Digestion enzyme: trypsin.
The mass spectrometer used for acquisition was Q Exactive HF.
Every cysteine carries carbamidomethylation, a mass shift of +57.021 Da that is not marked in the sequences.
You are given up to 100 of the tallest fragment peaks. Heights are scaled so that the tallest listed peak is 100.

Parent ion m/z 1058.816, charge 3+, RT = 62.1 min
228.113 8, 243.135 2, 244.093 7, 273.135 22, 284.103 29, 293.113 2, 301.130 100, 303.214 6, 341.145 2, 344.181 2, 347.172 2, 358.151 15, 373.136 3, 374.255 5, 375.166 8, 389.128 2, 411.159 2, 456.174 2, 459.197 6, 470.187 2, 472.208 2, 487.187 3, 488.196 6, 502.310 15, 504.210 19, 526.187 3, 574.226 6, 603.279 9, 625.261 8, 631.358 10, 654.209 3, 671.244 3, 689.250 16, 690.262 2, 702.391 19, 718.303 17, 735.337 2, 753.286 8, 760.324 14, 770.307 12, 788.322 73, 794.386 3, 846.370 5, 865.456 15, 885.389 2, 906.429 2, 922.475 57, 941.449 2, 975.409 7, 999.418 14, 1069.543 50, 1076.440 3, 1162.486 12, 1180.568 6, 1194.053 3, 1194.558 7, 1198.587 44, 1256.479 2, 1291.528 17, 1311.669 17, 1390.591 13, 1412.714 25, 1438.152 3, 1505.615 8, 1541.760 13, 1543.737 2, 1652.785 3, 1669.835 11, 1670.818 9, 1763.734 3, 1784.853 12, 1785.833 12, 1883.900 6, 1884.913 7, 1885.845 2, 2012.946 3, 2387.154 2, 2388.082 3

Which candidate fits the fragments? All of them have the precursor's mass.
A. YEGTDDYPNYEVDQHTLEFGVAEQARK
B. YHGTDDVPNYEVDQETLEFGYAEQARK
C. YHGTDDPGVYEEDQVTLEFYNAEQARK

Option B.

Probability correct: 99%
Fragment ions:
ion	m/z
y2	303.214
y3	374.255
y4	502.310
y5	631.358
y6	702.391
y7	865.456
y8	922.475
y9	1069.543
y10	1198.587
y11	1311.669
y12	1412.714
y13	1541.760
y14	1669.835
y15	1784.853
y16	1883.900
y17	2012.946
y20	2387.154
y20++	1194.053
b2	301.130
b3	358.151
b4	459.197
b5	574.226
b6	689.250
b7	788.322
b8	885.389
b9	999.418
b10	1162.486
b11	1291.528
b12	1390.591
b13	1505.615
y10-H2O	1180.568
y14-NH3	1652.785
b6-H2O	671.244
b7-H2O	770.307
a2	273.135
a7	760.324
int LE	243.135
int DQ	244.093
int YE	293.113
int ETL	344.181
int DQE	373.136
int PNY	375.166
int GTDD	389.128
int HGTD	411.159
int EVDQ	472.208
int PNYE	504.210
int PNYEV	603.279
int PNYEVD	718.303
y20++ isotope	1194.558
y16 isotope	1884.913